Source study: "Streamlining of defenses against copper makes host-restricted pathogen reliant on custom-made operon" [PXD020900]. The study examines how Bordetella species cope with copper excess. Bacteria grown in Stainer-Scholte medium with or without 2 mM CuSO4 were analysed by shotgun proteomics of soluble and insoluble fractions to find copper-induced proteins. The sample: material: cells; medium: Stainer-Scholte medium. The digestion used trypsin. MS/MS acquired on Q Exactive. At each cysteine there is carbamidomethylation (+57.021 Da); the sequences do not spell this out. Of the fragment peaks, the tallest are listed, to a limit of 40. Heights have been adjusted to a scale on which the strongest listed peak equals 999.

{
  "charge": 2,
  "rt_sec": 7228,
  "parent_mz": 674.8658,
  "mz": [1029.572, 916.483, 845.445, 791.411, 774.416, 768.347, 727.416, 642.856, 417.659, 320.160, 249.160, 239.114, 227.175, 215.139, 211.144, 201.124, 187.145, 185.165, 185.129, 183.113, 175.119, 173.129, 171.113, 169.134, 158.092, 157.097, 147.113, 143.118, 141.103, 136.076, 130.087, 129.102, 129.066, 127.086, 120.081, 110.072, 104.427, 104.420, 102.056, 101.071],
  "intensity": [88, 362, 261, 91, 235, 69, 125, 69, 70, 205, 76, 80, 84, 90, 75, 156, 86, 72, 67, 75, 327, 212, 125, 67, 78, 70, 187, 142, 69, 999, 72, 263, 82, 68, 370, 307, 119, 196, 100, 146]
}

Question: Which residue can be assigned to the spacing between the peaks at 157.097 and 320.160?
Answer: The gap equals 163.063 and corresponds to tyrosine (Y), which has a residue mass of 163.063.

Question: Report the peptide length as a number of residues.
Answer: The peptide is 13 residues long.

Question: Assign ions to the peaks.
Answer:
ion	m/z
imm Y	136.076
y9	916.483
y1	175.119
a2	129.102
y8	845.445
y7	774.416
b3	320.160
imm Q	101.071
imm E	102.056
internal TL	215.139
y10	1029.572
internal TL-CO	187.145
internal AG	129.066
y1-NH3	158.092
b2	157.097
internal IA	185.129

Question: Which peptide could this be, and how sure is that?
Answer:
  VGYIAAGAETLQR, probability 99%

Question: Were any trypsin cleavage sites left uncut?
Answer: It has none.

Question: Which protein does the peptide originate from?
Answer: Transcriptional regulator, GntR family (L490_4082, A0ABR4RI82), residues 326 to 338.

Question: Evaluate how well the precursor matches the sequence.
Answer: By calculation the m/z is 674.8646, which means an error of +1.8 ppm.

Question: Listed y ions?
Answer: y1, y7, y8, y9 and y10.